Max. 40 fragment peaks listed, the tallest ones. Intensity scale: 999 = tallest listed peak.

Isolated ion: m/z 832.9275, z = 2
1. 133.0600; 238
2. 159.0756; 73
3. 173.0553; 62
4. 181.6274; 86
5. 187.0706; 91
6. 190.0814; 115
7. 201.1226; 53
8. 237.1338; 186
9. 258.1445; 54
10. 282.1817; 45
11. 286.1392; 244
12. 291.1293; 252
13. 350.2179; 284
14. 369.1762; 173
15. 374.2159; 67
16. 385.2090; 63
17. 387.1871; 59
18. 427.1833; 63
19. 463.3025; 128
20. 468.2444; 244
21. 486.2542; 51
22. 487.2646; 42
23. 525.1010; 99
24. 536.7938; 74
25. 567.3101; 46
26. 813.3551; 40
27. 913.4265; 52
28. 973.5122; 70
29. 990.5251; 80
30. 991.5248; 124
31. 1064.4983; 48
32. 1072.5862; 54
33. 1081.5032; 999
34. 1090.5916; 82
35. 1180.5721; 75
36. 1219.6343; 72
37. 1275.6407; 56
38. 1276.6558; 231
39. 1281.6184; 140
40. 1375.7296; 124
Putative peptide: VHILPVDDTVEGVTGN (prob. 99%)
Share of listed intensity explained: 37%
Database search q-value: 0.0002
Peptide ends: one end was not made by the enzyme
Peaks accounted for: b3 350.2179, y3 291.1293, internal VEG 286.1392, y1 133.0600, b2 237.1338, b4 463.3025, y2 190.0814, b9 990.5251, internal PVDD 427.1833, internal VEGV 385.2090, y2-NH3 173.0553, internal TVEG 387.1871, b12 1275.6407, internal GVT 258.1445

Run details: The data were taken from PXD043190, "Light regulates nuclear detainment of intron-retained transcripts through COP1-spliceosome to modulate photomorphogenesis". Sample species: Arabidopsis thaliana. Sample conditions: genotype: DCS2 overexpression (YFP tag); treatment: immunoprecipitation bait DCS2 (YFP tag). Proteolysis: trypsin. The spectra come from Orbitrap Fusion, and fragmentation was by HCD.